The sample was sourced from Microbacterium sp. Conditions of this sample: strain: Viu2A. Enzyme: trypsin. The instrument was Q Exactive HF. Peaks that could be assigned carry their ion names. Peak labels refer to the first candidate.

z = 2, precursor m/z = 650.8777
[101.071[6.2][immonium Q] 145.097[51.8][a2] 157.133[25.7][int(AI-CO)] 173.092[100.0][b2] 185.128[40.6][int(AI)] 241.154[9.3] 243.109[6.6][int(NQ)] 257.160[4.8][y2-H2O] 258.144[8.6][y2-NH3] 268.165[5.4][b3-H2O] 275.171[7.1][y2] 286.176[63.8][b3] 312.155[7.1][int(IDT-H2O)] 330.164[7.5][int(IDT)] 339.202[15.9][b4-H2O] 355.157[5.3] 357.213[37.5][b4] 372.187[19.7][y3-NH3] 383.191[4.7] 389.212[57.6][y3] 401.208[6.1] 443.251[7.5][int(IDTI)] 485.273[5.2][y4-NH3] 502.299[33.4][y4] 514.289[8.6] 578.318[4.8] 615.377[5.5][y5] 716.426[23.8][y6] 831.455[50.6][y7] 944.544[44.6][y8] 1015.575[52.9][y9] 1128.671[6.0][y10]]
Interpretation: TAIAIDTIINQK
Conf.: confident, 99%
PTMs: none | Backbone bonds with an ion: 9 of 11 | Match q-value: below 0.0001